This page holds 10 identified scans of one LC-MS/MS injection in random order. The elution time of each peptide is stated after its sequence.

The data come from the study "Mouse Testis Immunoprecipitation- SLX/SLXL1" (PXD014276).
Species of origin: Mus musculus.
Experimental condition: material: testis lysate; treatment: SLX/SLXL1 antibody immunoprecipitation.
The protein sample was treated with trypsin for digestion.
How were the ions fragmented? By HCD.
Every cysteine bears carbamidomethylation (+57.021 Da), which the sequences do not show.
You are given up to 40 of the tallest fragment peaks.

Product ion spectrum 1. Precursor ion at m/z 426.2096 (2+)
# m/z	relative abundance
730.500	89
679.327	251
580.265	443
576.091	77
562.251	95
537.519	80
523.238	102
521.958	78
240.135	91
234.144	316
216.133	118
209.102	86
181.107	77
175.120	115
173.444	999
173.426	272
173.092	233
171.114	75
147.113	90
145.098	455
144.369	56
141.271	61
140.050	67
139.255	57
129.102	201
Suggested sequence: TAVGSSDSK (99%)
Matched peaks:
| m/z | ion |
|---|---|
| 129.102 | y1-18 |
| 145.098 | a2 |
| 147.113 | y1 |
| 171.114 | int. AV |
| 173.092 | b2 |
| 216.133 | y2-18 |
| 234.144 | y2 |
| 523.238 | y5 |
| 562.251 | y6-18 |
| 580.265 | y6 |
| 679.327 | y7 |
Retention time: 20.9 min

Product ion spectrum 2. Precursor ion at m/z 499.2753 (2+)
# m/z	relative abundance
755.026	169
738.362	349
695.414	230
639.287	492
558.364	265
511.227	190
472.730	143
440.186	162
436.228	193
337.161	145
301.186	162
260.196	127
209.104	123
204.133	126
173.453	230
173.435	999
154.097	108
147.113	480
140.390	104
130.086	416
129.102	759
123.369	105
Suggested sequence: SSQHAQVLK (99%)
Matched peaks:
| m/z | ion |
|---|---|
| 129.102 | y1-18 |
| 130.086 | y1-17 |
| 147.113 | y1 |
| 209.104 | int. HA |
| 260.196 | y2 |
| 337.161 | int. QHA |
| 436.228 | int. HAQV |
| 440.186 | b4 |
| 511.227 | b5 |
| 558.364 | y5 |
| 639.287 | b6 |
| 695.414 | y6 |
| 738.362 | b7 |
Retention time: 26.3 min

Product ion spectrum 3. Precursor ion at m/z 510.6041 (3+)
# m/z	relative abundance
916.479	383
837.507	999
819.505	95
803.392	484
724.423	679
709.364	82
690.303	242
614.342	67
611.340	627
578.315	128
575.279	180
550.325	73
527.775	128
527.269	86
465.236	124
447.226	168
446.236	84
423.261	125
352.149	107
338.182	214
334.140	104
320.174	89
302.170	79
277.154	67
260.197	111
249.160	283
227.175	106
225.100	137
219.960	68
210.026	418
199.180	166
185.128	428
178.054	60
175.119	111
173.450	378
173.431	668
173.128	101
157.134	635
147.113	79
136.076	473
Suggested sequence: LYLSHLLDEAAER (99%)
Matched peaks:
| m/z | ion |
|---|---|
| 136.076 | Imm-Y |
| 175.119 | y1 |
| 249.160 | a2 |
| 277.154 | b2 |
| 320.174 | int. LSH-18 |
| 338.182 | int. LSH |
| 446.236 | y4 |
| 527.269 | y9^2+ |
| 575.279 | y5 |
| 578.315 | b10^2+ |
| 690.303 | y6 |
| 803.392 | y7 |
| 916.479 | y8 |
Likely co-fragmented peptide: ALLLSTYIK, 2+, precursor 511.32. Ions: y1 147.113, b2 185.128, y2 260.197, y3 423.261, y5 611.340, y6 724.423, y7 837.507
Retention time: 107.8 min

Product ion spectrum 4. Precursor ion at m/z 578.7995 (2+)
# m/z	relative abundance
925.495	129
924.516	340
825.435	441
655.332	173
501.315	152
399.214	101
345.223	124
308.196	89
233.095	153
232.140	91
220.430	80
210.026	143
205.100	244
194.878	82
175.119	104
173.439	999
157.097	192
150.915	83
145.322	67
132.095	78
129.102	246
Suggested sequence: TMVGLQQSHR (99%)
Matched peaks:
| m/z | ion |
|---|---|
| 175.119 | y1 |
| 205.100 | a2 |
| 233.095 | b2 |
| 399.214 | y3 |
| 655.332 | y5 |
| 825.435 | y7 |
| 924.516 | y8 |
Retention time: 40.7 min

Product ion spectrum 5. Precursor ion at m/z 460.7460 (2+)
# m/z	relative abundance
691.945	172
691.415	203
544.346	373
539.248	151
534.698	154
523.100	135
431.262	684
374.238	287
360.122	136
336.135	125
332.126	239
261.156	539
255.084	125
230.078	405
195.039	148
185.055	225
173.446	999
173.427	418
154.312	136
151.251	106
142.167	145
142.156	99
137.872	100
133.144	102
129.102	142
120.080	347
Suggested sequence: DNFLGLGGK (99%)
Matched peaks:
| m/z | ion |
|---|---|
| 120.080 | Imm-F |
| 129.102 | y1-18 |
| 230.078 | b2 |
| 261.156 | y3 |
| 360.122 | b3-17 |
| 374.238 | y4 |
| 431.262 | y5 |
| 544.346 | y6 |
| 691.415 | y7 |
Retention time: 100.0 min

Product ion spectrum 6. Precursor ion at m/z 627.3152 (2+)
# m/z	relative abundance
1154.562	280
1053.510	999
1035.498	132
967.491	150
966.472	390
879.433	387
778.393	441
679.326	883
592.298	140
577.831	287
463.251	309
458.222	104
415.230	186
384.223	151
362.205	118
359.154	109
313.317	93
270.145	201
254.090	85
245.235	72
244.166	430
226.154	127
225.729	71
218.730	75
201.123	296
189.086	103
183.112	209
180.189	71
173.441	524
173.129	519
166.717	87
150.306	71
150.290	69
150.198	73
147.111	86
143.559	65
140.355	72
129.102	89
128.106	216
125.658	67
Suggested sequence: VTSSTVSETSQK (99%)
Matched peaks:
| m/z | ion |
|---|---|
| 129.102 | y1-18 |
| 147.111 | y1 |
| 173.129 | a2 |
| 183.112 | b2-18 |
| 189.086 | int. TS |
| 201.123 | b2 |
| 270.145 | b3-18 |
| 362.205 | y3 |
| 458.222 | b5-18 |
| 463.251 | y4 |
| 592.298 | y5 |
| 679.326 | y6 |
| 778.393 | y7 |
| 879.433 | y8 |
| 966.472 | y9 |
| 1035.498 | y10-18 |
| 1053.510 | y10 |
| 1154.562 | y11 |
Retention time: 31.0 min

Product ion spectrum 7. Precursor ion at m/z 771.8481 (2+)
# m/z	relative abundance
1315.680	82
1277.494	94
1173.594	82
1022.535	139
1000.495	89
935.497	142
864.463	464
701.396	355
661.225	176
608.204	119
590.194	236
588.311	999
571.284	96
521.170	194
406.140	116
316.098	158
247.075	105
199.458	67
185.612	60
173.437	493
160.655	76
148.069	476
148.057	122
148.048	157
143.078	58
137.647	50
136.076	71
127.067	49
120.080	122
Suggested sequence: [-17.0265]-QYMDSAYLPQTSR (99%)
Matched peaks:
| m/z | ion |
|---|---|
| 136.076 | Imm-Y |
| 247.075 | int. MD |
| 406.140 | b3 |
| 521.170 | b4 |
| 571.284 | y5-17 |
| 588.311 | y5 |
| 590.194 | b5-18 |
| 608.204 | b5 |
| 661.225 | b6-18 |
| 701.396 | y6 |
| 864.463 | y7 |
| 935.497 | y8 |
| 1022.535 | y9 |
Retention time: 119.3 min

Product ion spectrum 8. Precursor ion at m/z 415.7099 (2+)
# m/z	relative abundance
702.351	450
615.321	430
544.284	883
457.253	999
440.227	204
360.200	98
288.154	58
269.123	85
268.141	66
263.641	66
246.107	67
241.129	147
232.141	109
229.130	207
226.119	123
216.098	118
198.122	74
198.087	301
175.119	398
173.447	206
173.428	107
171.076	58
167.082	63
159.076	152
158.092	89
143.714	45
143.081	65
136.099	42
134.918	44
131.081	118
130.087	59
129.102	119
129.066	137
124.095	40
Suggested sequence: GASASPQGR (99%)
Matched peaks:
| m/z | ion |
|---|---|
| 129.066 | b2 |
| 131.081 | int. AS-28 |
| 158.092 | y1-17 |
| 159.076 | int. AS |
| 175.119 | y1 |
| 198.087 | b3-18 |
| 198.122 | int. PQ-28 |
| 216.098 | b3 |
| 226.119 | int. PQ |
| 229.130 | y4^2+ |
| 232.141 | y2 |
| 246.107 | int. SAS |
| 263.641 | y5-18^2+ |
| 269.123 | b4-18 |
| 360.200 | y3 |
| 440.227 | y4-17 |
| 457.253 | y4 |
| 544.284 | y5 |
| 615.321 | y6 |
| 702.351 | y7 |
Retention time: 21.2 min

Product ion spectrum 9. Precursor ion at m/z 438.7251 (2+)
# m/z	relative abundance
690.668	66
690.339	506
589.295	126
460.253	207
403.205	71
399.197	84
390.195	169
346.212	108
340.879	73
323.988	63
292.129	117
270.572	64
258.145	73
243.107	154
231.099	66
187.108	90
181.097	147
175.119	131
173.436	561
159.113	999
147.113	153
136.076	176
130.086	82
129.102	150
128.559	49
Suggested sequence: SVTENQAK (99%)
Matched peaks:
| m/z | ion |
|---|---|
| 129.102 | y1-18 |
| 130.086 | y1-17 |
| 147.113 | y1 |
| 159.113 | a2 |
| 187.108 | b2 |
| 231.099 | int. TE |
| 243.107 | int. NQ |
| 346.212 | y3 |
| 460.253 | y4 |
| 589.295 | y5 |
| 690.339 | y6 |
Retention time: 21.6 min

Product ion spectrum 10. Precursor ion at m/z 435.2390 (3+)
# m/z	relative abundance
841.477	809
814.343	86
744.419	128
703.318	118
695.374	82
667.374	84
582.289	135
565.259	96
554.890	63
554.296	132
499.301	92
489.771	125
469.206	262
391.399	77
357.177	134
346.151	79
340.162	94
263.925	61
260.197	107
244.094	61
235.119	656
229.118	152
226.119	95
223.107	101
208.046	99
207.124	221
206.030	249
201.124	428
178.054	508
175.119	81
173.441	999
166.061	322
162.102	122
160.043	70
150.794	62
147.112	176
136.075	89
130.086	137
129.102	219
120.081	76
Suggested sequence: VEPHPQNELLK (99%)
Matched peaks:
| m/z | ion |
|---|---|
| 129.102 | y1-18 |
| 130.086 | y1-17 |
| 147.112 | y1 |
| 201.124 | a2 |
| 229.118 | b2 |
| 260.197 | y2 |
| 340.162 | int. PQN |
| 357.177 | int. NEL |
| 469.206 | int. PQNE |
| 489.771 | y8^2+ |
| 582.289 | int. PQNEL |
| 695.374 | int. PQNELL |
| 703.318 | int. PHPQNE |
| 744.419 | y6 |
| 841.477 | y7 |
Retention time: 51.1 min